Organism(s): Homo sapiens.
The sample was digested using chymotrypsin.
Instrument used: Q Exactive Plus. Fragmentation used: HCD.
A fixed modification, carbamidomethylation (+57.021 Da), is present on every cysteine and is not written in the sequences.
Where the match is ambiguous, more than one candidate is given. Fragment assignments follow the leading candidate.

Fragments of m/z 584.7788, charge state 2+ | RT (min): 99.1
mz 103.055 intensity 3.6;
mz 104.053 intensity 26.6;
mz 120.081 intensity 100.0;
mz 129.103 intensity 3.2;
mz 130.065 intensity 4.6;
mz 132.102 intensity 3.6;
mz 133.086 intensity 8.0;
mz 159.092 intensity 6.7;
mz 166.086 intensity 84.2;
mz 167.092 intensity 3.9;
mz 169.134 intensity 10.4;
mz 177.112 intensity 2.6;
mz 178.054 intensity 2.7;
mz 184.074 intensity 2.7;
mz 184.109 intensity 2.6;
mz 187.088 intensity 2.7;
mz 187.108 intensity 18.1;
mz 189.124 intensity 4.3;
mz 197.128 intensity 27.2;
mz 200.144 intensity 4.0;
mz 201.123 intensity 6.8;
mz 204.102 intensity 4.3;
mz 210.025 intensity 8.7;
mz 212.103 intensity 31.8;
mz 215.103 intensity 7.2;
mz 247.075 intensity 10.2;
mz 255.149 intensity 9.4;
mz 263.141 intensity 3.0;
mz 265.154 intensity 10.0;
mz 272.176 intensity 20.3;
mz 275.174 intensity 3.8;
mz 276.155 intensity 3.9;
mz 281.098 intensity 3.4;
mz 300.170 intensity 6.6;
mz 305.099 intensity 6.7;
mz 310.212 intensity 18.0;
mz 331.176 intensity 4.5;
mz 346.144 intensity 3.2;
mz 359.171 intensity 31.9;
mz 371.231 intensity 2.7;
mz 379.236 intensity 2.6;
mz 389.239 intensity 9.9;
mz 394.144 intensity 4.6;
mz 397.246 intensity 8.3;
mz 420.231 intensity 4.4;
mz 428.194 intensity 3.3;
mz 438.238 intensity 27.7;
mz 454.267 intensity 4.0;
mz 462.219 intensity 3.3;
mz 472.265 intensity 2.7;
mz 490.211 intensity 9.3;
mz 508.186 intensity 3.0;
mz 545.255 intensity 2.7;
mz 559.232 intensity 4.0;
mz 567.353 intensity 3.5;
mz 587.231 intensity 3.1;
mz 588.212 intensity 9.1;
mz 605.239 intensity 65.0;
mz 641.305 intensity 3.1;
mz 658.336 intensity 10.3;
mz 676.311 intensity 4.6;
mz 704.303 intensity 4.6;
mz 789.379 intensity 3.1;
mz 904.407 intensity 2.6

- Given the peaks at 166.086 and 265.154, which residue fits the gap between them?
  The residue mass of valine (V) is 99.068, which matches the gap of 99.068.

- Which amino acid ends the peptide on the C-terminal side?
  Phenylalanine, F.

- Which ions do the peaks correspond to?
  y1+ = 166.086; y2+ = 265.154; b2+ = 300.170; b5+ = 658.336; b6+ = 789.379; b7+ = 904.407; b5-NH3+ = 641.305; a2+ = 272.176; int MDV = 346.144; int PNF = 359.171; int FMD = 394.144; int PNFM = 490.211; int NFMD = 508.186; int PNFMD = 605.239; int PNFMDV = 704.303; imm(M) = 104.053; imm(F) = 120.081; imm(W) = 159.092; y1+ 13C = 167.092

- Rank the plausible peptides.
  WLPNFMDVF [secure]

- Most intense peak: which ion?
  The m/z 120.081 peak is imm(F), meaning the immonium ion of phenylalanine.

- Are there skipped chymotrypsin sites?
  The count is 2, after W1 and F5.

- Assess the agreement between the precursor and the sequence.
  The error is +0.6 ppm relative to the theoretical m/z of 584.7784.